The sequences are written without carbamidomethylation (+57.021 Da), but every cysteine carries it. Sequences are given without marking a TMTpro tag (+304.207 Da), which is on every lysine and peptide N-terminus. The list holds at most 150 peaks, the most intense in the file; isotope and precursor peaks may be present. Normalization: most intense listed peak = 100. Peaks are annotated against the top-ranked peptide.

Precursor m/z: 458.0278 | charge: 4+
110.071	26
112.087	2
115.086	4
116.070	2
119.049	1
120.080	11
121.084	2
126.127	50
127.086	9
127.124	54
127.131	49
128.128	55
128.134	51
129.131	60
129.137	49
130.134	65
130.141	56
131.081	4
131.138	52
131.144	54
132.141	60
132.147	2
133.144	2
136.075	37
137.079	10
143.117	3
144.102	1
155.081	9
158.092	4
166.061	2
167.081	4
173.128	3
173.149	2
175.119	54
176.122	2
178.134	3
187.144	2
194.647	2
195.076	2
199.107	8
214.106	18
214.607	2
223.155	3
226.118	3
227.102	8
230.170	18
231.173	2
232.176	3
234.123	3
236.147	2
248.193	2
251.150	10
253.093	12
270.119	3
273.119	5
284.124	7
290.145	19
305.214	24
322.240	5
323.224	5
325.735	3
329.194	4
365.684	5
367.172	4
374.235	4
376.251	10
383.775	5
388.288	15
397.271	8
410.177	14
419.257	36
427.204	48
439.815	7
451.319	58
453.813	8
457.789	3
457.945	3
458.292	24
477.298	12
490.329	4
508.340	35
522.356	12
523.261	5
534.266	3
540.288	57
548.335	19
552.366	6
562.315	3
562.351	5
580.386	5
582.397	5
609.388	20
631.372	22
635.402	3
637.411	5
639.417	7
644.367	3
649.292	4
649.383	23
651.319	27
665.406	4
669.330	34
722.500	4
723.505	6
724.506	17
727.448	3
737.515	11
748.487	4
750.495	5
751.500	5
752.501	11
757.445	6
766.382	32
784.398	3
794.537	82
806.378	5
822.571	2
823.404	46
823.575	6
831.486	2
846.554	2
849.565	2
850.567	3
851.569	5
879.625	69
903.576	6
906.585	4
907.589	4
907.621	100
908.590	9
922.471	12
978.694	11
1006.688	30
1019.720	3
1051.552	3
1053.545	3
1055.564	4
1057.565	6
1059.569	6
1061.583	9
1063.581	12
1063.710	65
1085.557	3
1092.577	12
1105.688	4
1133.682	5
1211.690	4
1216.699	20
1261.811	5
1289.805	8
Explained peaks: 175.119 (y1) | 290.145 (y2) | 427.204 (y3) | 214.106 (y3^2) | 540.288 (y4) | 669.330 (y5) | 766.382 (y6) | 823.404 (y7) | 922.471 (y8) | 1092.577 (y10) | 737.515 (b1) | 794.537 (b2) | 907.621 (b3) | 1006.688 (b4) | 1063.710 (b5) | 1289.805 (b7) | 158.092 (y1-NH3) | 273.119 (y2-NH3) | 410.177 (y3-NH3) | 523.261 (y4-NH3) | 651.319 (y5-H2O) | 806.378 (y7-NH3) | 879.625 (a3) | 978.694 (a4) | 1261.811 (a7) | 127.086 (internal GP-CO) | 155.081 (internal GP) | 199.107 (internal PE-CO) | 223.155 (internal LH-CO) | 227.102 (internal PE) | 251.150 (internal LH) | 253.093 (internal HD) | 284.124 (internal GPE) | 110.071 (Imm-H) | 112.087 (Imm-R-NH3) | 305.214 (whole tag) | 126.127 (reporter ion) | 127.124 (reporter ion) | 127.131 (reporter ion) | 128.128 (reporter ion) | 128.134 (reporter ion) | 129.131 (reporter ion) | 129.137 (reporter ion) | 130.134 (reporter ion) | 130.141 (reporter ion) | 131.138 (reporter ion) | 131.144 (reporter ion) | 132.141 (reporter ion) | 132.147 (reporter ion) | 133.144 (reporter ion) | 176.122 (y1 iso1) | 214.607 (y3^2 iso1)
Possible identities:
1) KGLVGPELHDR | 99%
PTMs: only the fixed ones | Calculated mass: 1828.0816 Da | Mass error: +0.3 ppm | Intensity explained: 68% | Bond coverage: 10 of 10 | From protein: Plectin (Plec, Q9QXS1) | Residues: 3894-3904 | Precursor neutral mass: 1828.082 Da

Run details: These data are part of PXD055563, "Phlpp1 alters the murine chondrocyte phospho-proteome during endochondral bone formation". Material from Mus musculus was analysed. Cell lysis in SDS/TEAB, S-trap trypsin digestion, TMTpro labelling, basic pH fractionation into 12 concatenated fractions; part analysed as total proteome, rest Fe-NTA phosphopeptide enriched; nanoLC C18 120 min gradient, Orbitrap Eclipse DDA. Sample conditions: material: chondrocytes; extract: total protein (unenriched); fraction: 11. Proteins were cut into peptides with trypsin.